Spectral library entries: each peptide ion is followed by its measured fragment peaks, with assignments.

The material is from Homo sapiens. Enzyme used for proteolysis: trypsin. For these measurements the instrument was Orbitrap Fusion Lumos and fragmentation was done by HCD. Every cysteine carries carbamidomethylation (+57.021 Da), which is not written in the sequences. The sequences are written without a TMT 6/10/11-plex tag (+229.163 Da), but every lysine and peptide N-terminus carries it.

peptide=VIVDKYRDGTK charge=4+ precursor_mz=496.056
	120.0808 = 23
	230.1704 = 33 <intact tag>
	233.1650 = 31
	261.1601 = 9
	278.1537 = 6
	303.1779 = 12
	329.2385 = 10 <b1>
	376.2767 = 10 <y1>
	432.2206 = 6
	442.3234 = 12 <b2>
	442.6036 = 43 <y7³⁺>
	450.9557 = 9
	483.2936 = 13 <b8³⁺>
	485.0504 = 6
	491.5542 = 7 <precursor-H2O⁴⁺>
	507.3421 = 18 <b5²⁺>
	529.3394 = 6
	531.2892 = 22
	534.3450 = 14 <y3>
	541.9874 = 15
	551.6623 = 7 <y10³⁺>
	584.6847 = 12
	585.3428 = 6
	585.8425 = 6
	599.3715 = 15
	600.3739 = 19
	603.3590 = 7
	608.3660 = 8
	608.6981 = 42
	609.0320 = 67
	644.3716 = 13
	649.3712 = 11 <y4>
	656.4168 = 20 <b4>
	712.4501 = 8
	713.4550 = 12
	731.4035 = 100
	833.9797 = 8
	834.9791 = 11
	835.9879 = 11
	878.4704 = 30
Probability: 99%